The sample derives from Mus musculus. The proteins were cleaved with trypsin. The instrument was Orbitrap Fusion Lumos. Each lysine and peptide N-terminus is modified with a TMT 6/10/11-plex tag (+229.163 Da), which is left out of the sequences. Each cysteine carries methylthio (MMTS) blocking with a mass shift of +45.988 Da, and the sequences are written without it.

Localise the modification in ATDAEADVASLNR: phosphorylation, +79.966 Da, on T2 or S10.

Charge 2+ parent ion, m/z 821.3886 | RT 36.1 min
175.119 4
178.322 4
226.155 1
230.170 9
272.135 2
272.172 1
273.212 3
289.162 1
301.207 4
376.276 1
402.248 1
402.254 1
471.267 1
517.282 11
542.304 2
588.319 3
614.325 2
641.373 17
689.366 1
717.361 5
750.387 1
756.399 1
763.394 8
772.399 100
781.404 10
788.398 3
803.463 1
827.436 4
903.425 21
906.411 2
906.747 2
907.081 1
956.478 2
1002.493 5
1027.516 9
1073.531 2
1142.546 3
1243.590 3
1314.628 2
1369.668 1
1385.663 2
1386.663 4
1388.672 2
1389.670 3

The site turns out to be S10: ATDAEADVAS[Phospho]LNR. Take b3 at 517.282, b5 at 717.361 and b7 at 903.425: this evidence fits S10 and not T2.

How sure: 99%
Ions assigned: 175.119 (y1), 230.170 (tag ion), 272.135 (y2-NH3), 273.212 (a1), 289.162 (y2), 301.207 (b1), 402.248 (y3), 402.254 (b2), 471.267 (y4-H3PO4), 517.282 (b3), 542.304 (y5-H3PO4), 588.319 (b4), 641.373 (y6-H3PO4), 689.366 (a5), 717.361 (b5), 756.399 (y7-H3PO4), 772.399 (prec-H3PO4++), 788.398 (b6), 827.436 (y8-H3PO4), 903.425 (b7), 956.478 (y9-H3PO4), 1002.493 (b8), 1027.516 (y10-H3PO4), 1073.531 (b9), 1142.546 (b10-H3PO4), 1243.590 (y12-H3PO4), 1369.668 (b12-H3PO4)